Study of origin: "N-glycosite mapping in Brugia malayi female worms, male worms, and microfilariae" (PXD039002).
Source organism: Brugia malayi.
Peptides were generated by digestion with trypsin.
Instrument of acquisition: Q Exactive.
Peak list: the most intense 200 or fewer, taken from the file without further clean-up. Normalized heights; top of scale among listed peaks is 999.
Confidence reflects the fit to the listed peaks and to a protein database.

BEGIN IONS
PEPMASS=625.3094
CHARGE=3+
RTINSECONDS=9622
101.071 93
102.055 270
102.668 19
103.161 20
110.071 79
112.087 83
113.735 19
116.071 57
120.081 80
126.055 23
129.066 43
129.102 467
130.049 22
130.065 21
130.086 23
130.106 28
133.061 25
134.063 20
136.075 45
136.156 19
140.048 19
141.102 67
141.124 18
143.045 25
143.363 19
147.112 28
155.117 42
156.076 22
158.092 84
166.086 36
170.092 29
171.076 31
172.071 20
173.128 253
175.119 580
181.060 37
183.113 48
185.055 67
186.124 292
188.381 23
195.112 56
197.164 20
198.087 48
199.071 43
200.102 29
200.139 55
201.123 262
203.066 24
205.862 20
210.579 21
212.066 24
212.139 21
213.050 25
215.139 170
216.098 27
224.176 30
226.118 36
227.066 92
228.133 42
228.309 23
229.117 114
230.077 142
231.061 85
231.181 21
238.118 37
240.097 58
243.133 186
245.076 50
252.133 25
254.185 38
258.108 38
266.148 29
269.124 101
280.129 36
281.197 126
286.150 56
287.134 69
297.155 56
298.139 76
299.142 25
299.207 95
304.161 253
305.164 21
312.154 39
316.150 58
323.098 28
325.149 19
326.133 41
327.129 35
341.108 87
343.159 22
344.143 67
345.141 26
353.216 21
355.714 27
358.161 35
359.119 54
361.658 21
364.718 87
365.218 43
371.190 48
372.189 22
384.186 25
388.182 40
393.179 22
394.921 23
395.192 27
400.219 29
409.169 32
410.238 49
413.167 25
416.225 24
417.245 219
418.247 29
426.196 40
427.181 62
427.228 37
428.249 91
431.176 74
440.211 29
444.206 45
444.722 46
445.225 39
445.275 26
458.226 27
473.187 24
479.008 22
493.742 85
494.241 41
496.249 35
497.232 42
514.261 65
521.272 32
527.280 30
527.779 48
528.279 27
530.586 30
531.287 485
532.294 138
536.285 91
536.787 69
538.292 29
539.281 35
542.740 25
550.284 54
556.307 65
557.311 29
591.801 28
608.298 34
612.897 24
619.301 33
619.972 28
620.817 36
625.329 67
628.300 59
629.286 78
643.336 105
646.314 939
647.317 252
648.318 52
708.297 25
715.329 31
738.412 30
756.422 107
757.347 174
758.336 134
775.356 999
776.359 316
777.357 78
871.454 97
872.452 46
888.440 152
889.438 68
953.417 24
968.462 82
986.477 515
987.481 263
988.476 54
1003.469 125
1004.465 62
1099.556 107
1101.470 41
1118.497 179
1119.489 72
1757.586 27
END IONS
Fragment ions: y(6) = 775.356, y(5) = 646.314, y(1) = 175.119, b(9) = 986.477, y(4) = 531.287, y(6) M+1 = 776.359, b(2) = 186.124, imm(E) = 102.055, b(9) M+1 = 987.481, int(SL) = 201.123, y(2) = 304.161, int(SL-CO) = 173.128, y(5) M+1 = 647.317, y(3) = 417.245, int(LE) = 243.133, y(9) = 1118.497, y(6)-H2O = 757.347, int(LE-CO) = 215.139, y(7) = 888.440, int(DN) = 230.077, y(4) M+1 = 532.294, y(6)-NH3 = 758.336, b(3)-H2O = 281.197, y(8) = 1003.469, int(LD) = 229.117, b(10) = 1099.556, b(7) = 756.422, b(6) = 643.336, b(8) = 871.454, b(3) = 299.207, imm(Q) = 101.071, int(ED-H2O) = 227.066, b(4) = 428.249, int(EDN-H2O) = 341.108, int(DD) = 231.061, b(9)²⁺ = 493.742, y(1)-NH3 = 158.092, imm(R-NH3) = 112.087, b(9)-H2O = 968.462, y(6) M+2 = 777.357, y(5)-NH3 = 629.286, int(SLD-H2O) = 298.139, int(SLDD) = 431.176, y(2)-NH3 = 287.134, y(7) M+1 = 889.438, int(LDD) = 344.143, b(3)-H2O²⁺ = 141.102, y(4)-NH3 = 514.261, b(5) = 556.307, y(8) M+1 = 1004.465, y(5)-H2O = 628.300, int(SLD) = 316.150, int(EQ-H2O) = 240.097, y(2)-H2O = 286.150, int(NL-CO) = 200.139, int(EDN) = 359.119, b(9) M+2 = 988.476, b(10)²⁺ = 550.284, y(5) M+2 = 648.318, int(ED) = 245.076, b(4)-H2O = 410.238, int(QS-H2O) = 198.087, int(LEQ) = 371.190, int(SL-H2O) = 183.113, b(8) M+1 = 872.452, y(7)²⁺ = 444.722, int(QSLD) = 444.206, int(NL) = 228.133, b(9)²⁺ M+1 = 494.241, y(9)-NH3 = 1101.470, y(6)²⁺ = 388.182, y(7)²⁺ M+1 = 445.225, int(EQ) = 258.108, int(EQS-H2O) = 327.129, b(5)-NH3 = 539.281, int(DLE) = 358.161, precursor-H2O³⁺ = 619.301, y(12)-NH3²⁺ = 715.329, b(7)-H2O = 738.412, y(3)-NH3 = 400.219, b(5)-H2O = 538.292, b(5) M+1 = 557.311, y(3) M+1 = 418.247, y(4)²⁺ = 266.148, int(LEQS) = 458.226, int(QS) = 216.098, int(EQS) = 345.141, int(SLD-H2O) M+1 = 299.142, int(DD-CO) = 203.066, int(DDLE) = 473.187, int(DNL) = 343.159, y(2) M+1 = 305.164
Top candidate: GKLEQSLDDLEDNLER (confident)
Elemental formula: C77H128N22O32
Precursor error: -0.1 ppm
Intensity explained: 76%